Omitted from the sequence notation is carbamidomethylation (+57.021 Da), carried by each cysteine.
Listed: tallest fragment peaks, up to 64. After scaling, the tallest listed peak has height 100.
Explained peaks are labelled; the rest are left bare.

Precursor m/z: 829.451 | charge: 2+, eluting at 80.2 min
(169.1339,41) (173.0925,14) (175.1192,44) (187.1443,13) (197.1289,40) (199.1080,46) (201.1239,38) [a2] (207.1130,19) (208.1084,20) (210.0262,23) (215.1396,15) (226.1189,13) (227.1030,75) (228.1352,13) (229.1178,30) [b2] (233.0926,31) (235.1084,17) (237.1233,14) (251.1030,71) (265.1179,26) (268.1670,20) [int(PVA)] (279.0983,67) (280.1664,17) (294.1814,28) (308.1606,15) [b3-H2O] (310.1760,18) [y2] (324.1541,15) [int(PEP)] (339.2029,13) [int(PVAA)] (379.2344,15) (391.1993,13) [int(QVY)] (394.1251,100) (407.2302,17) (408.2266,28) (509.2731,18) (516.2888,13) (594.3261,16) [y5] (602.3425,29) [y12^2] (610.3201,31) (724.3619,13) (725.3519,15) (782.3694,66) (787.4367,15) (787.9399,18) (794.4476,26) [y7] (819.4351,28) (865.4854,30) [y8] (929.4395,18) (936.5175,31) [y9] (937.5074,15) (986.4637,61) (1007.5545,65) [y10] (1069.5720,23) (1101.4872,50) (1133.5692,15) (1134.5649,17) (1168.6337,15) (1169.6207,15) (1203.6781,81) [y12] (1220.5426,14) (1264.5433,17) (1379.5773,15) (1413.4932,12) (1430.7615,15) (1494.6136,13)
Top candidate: VEPEPVAAASIGQVYK (confidence 0.99)
Modifications: none; Chemical formula: C75H120N18O24; Monoisotopic mass: 1656.8723 Da; Bond coverage: 8 of 15; Observed mass: 1656.887 Da

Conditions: Enzyme: trypsin. Instrument: Q Exactive.